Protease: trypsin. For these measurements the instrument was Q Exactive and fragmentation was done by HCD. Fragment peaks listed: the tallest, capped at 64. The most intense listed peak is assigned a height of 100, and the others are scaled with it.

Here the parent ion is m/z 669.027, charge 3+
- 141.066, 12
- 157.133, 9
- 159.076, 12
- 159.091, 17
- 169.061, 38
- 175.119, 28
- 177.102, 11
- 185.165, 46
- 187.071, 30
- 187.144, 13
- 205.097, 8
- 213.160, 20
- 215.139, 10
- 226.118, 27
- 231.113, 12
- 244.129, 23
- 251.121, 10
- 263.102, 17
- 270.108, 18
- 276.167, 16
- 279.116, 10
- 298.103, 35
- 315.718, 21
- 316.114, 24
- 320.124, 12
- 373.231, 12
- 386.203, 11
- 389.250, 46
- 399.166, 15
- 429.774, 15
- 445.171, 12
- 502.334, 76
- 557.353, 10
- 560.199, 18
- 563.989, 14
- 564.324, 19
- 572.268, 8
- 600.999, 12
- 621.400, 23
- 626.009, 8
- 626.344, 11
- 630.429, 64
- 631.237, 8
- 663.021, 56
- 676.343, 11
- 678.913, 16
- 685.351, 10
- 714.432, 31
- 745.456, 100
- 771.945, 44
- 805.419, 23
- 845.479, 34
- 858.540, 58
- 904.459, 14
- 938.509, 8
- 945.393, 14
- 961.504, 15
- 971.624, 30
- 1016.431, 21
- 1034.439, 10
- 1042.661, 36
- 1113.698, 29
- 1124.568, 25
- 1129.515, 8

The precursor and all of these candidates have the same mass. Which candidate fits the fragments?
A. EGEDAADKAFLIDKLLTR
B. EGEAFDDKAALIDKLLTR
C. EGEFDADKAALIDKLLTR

Candidate C. The b and y ion matches total 16 for A, 21 for B and 23 for C.

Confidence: 99%
Matched peaks: {"745.456": "y6", "502.334": "y4", "630.429": "y5", "858.540": "y7", "663.021": "precursor-H2O+++", "389.250": "y3", "771.945": "y14++", "169.061": "b2-H2O", "1042.661": "y9", "298.103": "b3-H2O", "845.479": "y15++", "714.432": "y13++", "971.624": "y8", "187.071": "b2", "1113.698": "y10", "175.119": "y1", "316.114": "b3", "621.400": "y11++", "244.129": "internal-DK", "1016.431": "b10-H2O", "315.718": "y5++", "564.324": "y15+++ M+1", "560.199": "b5-H2O", "263.102": "internal-FD", "678.913": "y12++", "276.167": "y2", "429.774": "y7++", "563.989": "y15+++", "945.393": "b9-H2O", "187.144": "internal-LT-CO", "159.076": "a2", "373.231": "y6++", "445.171": "b4-H2O", "626.344": "y17+++ M+1", "386.203": "internal-ADKA", "557.353": "y10++", "215.139": "internal-LT", "1034.439": "b10", "631.237": "b6-H2O", "626.009": "y17+++", "1129.515": "b11-H2O", "938.509": "y17++"}